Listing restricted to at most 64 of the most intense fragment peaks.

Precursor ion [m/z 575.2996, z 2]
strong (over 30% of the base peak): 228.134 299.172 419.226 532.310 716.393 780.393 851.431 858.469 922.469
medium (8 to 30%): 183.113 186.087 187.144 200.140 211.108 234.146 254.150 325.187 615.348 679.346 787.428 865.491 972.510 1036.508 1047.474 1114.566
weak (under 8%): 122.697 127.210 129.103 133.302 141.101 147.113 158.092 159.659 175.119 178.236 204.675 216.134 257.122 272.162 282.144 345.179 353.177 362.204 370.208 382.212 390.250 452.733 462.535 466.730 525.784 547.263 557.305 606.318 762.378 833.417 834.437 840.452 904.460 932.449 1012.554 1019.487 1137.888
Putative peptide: LNAATM(+15.99)LGQSK - 99%
Mods: oxidation on M6 | Formula: C47H84N14O17S | Matched intensity: 81% | Bond coverage: 10 of 10 | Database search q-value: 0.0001 | Measured neutral mass: 1148.585 Da
Annotation: 129.103 [y1-H2O] | 147.113 [y1] | 158.092 [int. NA-CO] | 186.087 [int. NA] | 200.140 [a2] | 211.108 [b2-NH3] | 216.134 [y2-H2O] | 228.134 [b2] | 234.146 [y2] | 257.122 [int. NAA] | 282.144 [b3-NH3] | 299.172 [b3] | 345.179 [y3-NH3] | 362.204 [y3] | 370.208 [b4] | 419.226 [y4] | 452.733 [y9-H2O++] | 532.310 [y5] | 615.348 [y6-CH4SO] | 679.346 [y6] | 716.393 [y7-CH4SO] | 762.378 [y7-H2O] | 780.393 [y7] | 787.428 [y8-CH4SO] | 833.417 [y8-H2O] | 851.431 [y8] | 858.469 [y9-CH4SO] | 904.460 [y9-H2O] | 922.469 [y9] | 972.510 [y10-CH4SO] | 1019.487 [y10-NH3] | 1036.508 [y10]

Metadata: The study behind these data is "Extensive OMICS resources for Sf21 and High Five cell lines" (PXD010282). Species in the dataset: Spodoptera frugiperda and Trichoplusia ni. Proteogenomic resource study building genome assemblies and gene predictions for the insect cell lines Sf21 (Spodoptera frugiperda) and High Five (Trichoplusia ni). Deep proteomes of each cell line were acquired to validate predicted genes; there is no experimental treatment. Experimental condition: strain: High Five; material: cells; extract: tryptic peptides, high pH reversed-phase prefractionated; method: MaxQuant Andromeda peak list, HCD FTMS. The digesting enzyme was trypsin. Fragments with a clear isotope pattern were recalculated as singly charged ions.